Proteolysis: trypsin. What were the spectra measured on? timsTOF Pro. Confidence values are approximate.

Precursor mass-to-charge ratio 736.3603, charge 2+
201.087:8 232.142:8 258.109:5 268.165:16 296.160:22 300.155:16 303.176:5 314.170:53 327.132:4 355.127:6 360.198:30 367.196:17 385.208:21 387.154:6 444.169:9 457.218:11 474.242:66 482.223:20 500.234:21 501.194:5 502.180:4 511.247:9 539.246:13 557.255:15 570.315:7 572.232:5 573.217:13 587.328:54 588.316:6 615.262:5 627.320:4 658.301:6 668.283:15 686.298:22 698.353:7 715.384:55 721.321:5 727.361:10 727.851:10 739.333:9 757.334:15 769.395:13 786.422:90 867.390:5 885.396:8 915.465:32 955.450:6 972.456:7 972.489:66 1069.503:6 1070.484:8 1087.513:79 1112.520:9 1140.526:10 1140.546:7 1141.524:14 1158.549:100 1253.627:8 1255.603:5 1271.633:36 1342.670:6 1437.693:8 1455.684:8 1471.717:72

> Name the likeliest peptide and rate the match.
EAIADGEAQLNGAGR [confident]

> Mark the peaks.
201.087 is b2; 232.142 is y2; 258.109 is int(GEA); 296.160 is b3-H2O; 300.155 is int(IAD); 303.176 is y3; 314.170 is b3; 360.198 is y4; 367.196 is b4-H2O; 385.208 is b4; 457.218 is y5-NH3; 474.242 is y5; 482.223 is b5-H2O; 500.234 is b5; 539.246 is b6-H2O; 557.255 is b6; 587.328 is y6; 627.320 is y13-H2O(2+); 658.301 is a7; 668.283 is b7-H2O; 686.298 is b7; 698.353 is y7-NH3; 715.384 is y7; 727.361 is precursor-H2O(2+); 727.851 is precursor-NH3(2+); 757.334 is b8; 769.395 is y8-NH3; 786.422 is y8; 867.390 is b9-H2O; 885.396 is b9; 915.465 is y9; 955.450 is y10-NH3; 972.489 is y10; 1069.503 is y11-H2O; 1070.484 is y11-NH3; 1087.513 is y11; 1112.520 is b11; 1140.546 is y12-H2O; 1141.524 is y12-NH3; 1158.549 is y12; 1253.627 is y13-H2O; 1271.633 is y13; 1342.670 is y14; 1471.717 is precursor

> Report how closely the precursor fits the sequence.
From the calculated m/z, 736.3604, an error of -0.2 ppm follows.

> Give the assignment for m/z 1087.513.
The ion y11 accounts for m/z 1087.513: the last 11 residues (DGEAQLNGAGR), charge 1+.